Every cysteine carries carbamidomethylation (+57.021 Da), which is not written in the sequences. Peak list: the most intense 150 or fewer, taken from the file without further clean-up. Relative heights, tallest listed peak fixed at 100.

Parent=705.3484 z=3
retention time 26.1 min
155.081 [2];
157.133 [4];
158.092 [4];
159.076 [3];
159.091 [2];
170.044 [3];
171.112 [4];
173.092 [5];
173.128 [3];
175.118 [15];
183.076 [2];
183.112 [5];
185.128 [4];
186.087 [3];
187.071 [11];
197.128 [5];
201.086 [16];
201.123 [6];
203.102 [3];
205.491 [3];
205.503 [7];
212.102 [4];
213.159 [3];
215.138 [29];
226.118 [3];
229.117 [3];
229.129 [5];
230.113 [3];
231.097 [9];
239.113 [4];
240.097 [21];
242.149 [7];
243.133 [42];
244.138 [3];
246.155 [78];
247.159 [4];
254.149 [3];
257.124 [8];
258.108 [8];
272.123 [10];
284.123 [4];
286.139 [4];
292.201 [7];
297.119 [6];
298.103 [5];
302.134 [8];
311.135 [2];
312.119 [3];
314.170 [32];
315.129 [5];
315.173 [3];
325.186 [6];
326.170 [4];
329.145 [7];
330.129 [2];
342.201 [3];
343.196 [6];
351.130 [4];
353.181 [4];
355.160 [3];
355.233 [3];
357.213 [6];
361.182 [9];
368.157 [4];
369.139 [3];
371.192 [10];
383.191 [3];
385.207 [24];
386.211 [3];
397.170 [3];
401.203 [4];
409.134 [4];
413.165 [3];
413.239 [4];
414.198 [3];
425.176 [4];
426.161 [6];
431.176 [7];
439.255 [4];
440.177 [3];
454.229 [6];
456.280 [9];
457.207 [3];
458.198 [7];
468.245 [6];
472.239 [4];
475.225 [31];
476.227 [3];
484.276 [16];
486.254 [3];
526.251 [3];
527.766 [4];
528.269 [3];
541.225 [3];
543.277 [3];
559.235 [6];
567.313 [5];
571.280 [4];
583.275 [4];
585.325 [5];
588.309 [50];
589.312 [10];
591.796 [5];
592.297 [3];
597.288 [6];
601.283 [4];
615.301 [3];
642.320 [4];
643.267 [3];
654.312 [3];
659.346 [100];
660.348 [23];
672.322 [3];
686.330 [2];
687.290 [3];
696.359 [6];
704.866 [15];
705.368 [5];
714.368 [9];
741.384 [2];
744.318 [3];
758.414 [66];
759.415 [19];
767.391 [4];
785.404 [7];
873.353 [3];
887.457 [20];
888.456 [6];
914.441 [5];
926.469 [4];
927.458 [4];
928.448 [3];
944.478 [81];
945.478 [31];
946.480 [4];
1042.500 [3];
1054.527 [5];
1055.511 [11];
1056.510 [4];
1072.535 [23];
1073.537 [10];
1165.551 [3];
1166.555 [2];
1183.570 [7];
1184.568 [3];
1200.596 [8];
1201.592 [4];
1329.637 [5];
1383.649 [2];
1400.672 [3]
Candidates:
1. LEAAVTQ[Deamidated]AEQQGEVALNDAR (confidence 0.99)
Formula: C87H144N26O35 | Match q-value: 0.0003
Peak identities:
175.118  y1
246.155  y2
361.182  y3
475.225  y4
588.309  y5
659.346  y6
758.414  y7
887.457  y8
944.478  y9
1072.535  y10
1200.596  y11
1329.637  y12
1400.672  y13
243.133  b2
314.170  b3
385.207  b4
484.276  b5
585.325  b6
714.368  b7
785.404  b8
914.441  b9
1042.500  b10
158.092  y1-NH3
229.129  y2-NH3
458.198  y4-NH3
571.280  y5-NH3
642.320  y6-NH3
741.384  y7-NH3
926.469  y9-H2O
927.458  y9-NH3
1054.527  y10-H2O
1055.511  y10-NH3
527.766  y10-H2O²⁺
1183.570  y11-NH3
591.796  y11-H2O²⁺
1383.649  y13-NH3
567.313  b6-H2O
696.359  b7-H2O
767.391  b8-H2O
215.138  a2
357.213  a4
456.280  a5
157.133  AL-CO internal
159.076  GE-CO internal
171.112  AV internal
173.092  EA-CO internal
173.128  VT-CO internal
183.076  EA-H2O internal
183.112  VT-H2O internal
185.128  AL internal
186.087  QG internal
187.071  GE internal
201.086  EA internal
201.123  VT internal
203.102  TQ[Deamidated]-CO internal
229.117  EV internal
230.113  EQ-CO internal
231.097  TQ[Deamidated] internal
240.097  EQ-H2O internal
242.149  AAV internal
257.124  QQ internal
258.108  EQ internal
272.123  EAA internal
284.123  TQ[Deamidated]A-H2O internal
286.139  GEV internal
297.119  QGE-H2O internal
302.134  TQ[Deamidated]A internal
311.135  AEQ-H2O internal
312.119  Q[Deamidated]AE-H2O internal
315.129  QGE internal
329.145  AEQ internal
330.129  Q[Deamidated]AE internal
343.196  AAVT internal
371.192  EAAV internal
401.203  AVTQ[Deamidated] internal
413.239  EVAL internal
414.198  QGEV internal
431.176  TQ[Deamidated]AE internal
457.207  AEQQ internal
244.138  b2 M+1
247.159  y2 M+1
315.173  b3 M+1
386.211  b4 M+1
476.227  y4 M+1
528.269  y10-H2O²⁺ M+1
589.312  y5 M+1
592.297  y11-H2O²⁺ M+1
660.348  y6 M+1
759.415  y7 M+1
888.456  y8 M+1
945.478  y9 M+1
946.480  y9 M+2
1056.510  y10-NH3 M+1
1073.537  y10 M+1
1184.568  y11-NH3 M+1
1201.592  y11 M+1

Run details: Species sampled: Mus musculus. Protein digestion was performed with trypsin. Spectra were recorded on Q Exactive using HCD fragmentation.